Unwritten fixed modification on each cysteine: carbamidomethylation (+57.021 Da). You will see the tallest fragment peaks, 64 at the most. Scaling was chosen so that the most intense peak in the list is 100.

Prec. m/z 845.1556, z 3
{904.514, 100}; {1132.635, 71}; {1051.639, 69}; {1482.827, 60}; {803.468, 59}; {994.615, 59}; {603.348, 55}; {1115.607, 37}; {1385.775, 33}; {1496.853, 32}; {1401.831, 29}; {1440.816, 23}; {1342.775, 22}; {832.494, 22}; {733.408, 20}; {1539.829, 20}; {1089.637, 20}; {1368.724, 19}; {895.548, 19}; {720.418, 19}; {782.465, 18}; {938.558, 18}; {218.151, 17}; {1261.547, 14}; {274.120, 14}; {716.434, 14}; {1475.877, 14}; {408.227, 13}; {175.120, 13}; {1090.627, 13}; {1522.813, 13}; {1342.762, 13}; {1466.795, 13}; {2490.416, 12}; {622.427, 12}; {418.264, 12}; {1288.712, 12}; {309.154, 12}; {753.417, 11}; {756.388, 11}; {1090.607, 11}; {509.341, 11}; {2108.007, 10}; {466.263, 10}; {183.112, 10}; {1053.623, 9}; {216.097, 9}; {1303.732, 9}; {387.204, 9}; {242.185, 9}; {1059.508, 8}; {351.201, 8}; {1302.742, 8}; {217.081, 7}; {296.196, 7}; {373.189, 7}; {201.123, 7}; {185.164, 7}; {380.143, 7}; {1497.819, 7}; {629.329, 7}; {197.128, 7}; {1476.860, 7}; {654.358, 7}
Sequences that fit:
1. IKGPILCLVGPPGVGK(carb)TSLGQSIAK, 0.45
2. LKGPILCLVGPPGVGK(carb)TSLGQSIAK, 0.45
Leucine and isoleucine cannot be told apart here.
Peak assignments under the best match:
904.514  y9
1132.635  y11
1051.639  b10
1482.827  y15
803.468  y8
994.615  b9
603.348  y6
1115.607  y11-NH3
1385.775  y14
1401.831  b14
1440.816  b15-H2O
733.408  y15-NH3++
1539.829  y16
1368.724  y14-NH3
895.548  b8
782.465  b7
218.151  y2
274.120  int(LC)
716.434  y7
408.227  int(PPGVG)
1522.813  y16-NH3
622.427  b6
418.264  y4
1288.712  y13
309.154  int(GPPG)
509.341  b5
216.097  int(QS)
387.204  int(ILC)
242.185  b2
351.201  int(VGPP)
1302.742  b13
373.189  int(CLV)
201.123  y2-NH3

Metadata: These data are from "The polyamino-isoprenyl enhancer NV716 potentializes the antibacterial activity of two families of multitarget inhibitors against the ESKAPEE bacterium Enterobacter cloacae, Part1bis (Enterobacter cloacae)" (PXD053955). The sample material stems from Enterobacter cloacae. Sample details: strain: ATCC 23355; material: cell lysate; extract: streptavidin enrichment of click-labelled proteins. Protein cleavage by trypsin. Data were collected on Q Exactive Plus. Processing: isotope clusters collapsed and converted to charge 1; other peaks left as measured.